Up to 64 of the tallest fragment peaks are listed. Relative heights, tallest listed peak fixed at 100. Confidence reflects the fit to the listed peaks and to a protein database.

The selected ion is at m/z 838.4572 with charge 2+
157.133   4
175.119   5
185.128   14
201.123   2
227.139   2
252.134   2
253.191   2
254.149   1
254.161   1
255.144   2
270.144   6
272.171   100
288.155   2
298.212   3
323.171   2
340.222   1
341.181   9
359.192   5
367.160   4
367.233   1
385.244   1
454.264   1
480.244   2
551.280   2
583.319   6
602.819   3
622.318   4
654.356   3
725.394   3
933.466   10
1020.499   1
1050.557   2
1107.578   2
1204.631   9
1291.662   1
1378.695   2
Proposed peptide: IAISSPGPDLAAPVDPR
Confidence: confident
Precursor error: +3.4 ppm
Bonds covered: 11 of 16
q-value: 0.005
Labelled peaks: a2 (157.133), y1 (175.119), b2 (185.128), internal-IS (201.123), internal-PGP (252.134), y2-H2O (254.161), y2-NH3 (255.144), internal-ISS-H2O (270.144), y2 (272.171), internal-ISS (288.155), b3 (298.212), internal-AISS (359.192), internal-PGPD (367.160), b4-H2O (367.233), b4 (385.244), b5-H2O (454.264), internal-PGPDL (480.244), internal-PGPDLA (551.280), y5 (583.319), y12(2+) (602.819), y6 (654.356), y7 (725.394), y10 (1050.557), y11 (1107.578), y12 (1204.631), y13 (1291.662), y14 (1378.695)

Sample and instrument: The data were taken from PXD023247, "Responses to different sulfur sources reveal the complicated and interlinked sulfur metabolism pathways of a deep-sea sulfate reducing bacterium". In terms of species, the sample is from Oceanidesulfovibrio marinus. The sample: run type: fraction series; strain: CS1; material: cells. The enzyme used for digestion was trypsin. The spectra come from Q Exactive Plus, and fragmentation was by HCD.